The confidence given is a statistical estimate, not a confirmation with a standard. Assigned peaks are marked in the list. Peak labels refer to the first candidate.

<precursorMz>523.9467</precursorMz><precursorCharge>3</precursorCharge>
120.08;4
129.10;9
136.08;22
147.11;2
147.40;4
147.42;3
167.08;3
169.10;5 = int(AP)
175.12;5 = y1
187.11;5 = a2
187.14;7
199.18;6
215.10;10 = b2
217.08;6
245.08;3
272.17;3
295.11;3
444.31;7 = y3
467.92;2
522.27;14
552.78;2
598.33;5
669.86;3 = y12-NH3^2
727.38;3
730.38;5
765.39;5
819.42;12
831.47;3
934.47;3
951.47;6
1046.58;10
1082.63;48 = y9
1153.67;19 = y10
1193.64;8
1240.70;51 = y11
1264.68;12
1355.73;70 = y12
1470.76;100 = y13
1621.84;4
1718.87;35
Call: VDDSAPVEVVDLRR
Probability: 0.99
Chemical formula: C66H112N20O24
Monoisotopic mass: 1568.8158 Da
Explained intensity: 61%
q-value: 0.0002
Organism: Trichoplusia ni
Observed mass: 1568.818 Da
Residues the ladder does not order: P6-D11, L12-R13

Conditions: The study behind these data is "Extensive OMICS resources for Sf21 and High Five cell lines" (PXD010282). Organisms in this study: Spodoptera frugiperda and Trichoplusia ni. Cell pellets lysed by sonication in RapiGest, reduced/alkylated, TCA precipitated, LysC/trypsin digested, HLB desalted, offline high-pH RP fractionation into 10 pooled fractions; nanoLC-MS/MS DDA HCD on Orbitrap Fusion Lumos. Recorded for this sample: strain: High Five; material: cells; extract: tryptic peptides, high pH reversed-phase prefractionated; method: MaxQuant Andromeda peak list, HCD FTMS. Protein digestion was performed with trypsin. Fragments with a clear isotope pattern were recalculated as singly charged ions.